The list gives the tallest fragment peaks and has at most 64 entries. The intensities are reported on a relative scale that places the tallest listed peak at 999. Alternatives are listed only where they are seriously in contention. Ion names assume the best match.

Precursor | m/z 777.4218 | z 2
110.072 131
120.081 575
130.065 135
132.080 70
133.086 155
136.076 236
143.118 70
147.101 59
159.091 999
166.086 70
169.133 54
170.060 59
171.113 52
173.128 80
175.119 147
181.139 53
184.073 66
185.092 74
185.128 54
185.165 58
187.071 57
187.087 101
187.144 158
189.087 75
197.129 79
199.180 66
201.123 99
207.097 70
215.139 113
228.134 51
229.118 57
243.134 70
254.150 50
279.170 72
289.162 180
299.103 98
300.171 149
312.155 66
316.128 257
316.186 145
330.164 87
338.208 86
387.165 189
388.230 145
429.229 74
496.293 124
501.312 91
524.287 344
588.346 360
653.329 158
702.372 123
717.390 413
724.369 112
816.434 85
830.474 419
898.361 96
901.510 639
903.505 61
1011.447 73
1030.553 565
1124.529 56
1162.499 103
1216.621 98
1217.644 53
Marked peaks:
175.12 → y1 +R
289.16 → y2 +N
388.23 → y3 +V
501.31 → y4 +L
588.35 → y5 +S
717.39 → y6 +E
830.47 → y7 +L
901.51 → y8 +A
1030.55 → y9 +E
1216.62 → y10 +W
338.21 → b3 +[Gln->pyro-Glu]-QLL
524.29 → b4 +W
653.33 → b5 +E
724.37 → b6 +A
197.13 → a2
496.29 → a4
173.13 → internal SL-CO
185.13 → internal AL
201.12 → internal SL
215.14 → internal LE-CO
243.13 → internal LE
300.17 → internal LW
312.16 → internal LES-H2O
316.13 → internal WE
330.16 → internal LES
387.17 → internal WEA
159.09 → Imm-W
Call: [Gln->pyro-Glu]-QLLWEALESLVNR (99%)
Modifications: cyclisation to pyroglutamate on the N-terminus
Monoisotopic mass: 1552.8249 Da
Mass error: +2.6 ppm
Explained intensity: 63%
Bond coverage: 10 of 12
From protein: Inverted formin-2 (INF2, Q27J81)
Protein positions: 309-321
Protein's organism: Homo sapiens
Neutral mass: 1552.829 Da

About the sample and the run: This one is from Homo sapiens. The sample: strain: HCA2-hTert; material: primary fibroblasts; genotype: ATG5 knockout; treatment: heavy SILAC labeling (13C6 Arg, 13C6 Lys); time: 4 days of labeling; medium: SILAC MEM with 15% dialyzed FBS; setting: confluent quiescent culture; fraction: 7. For these spectra the fragmentation method was HCD.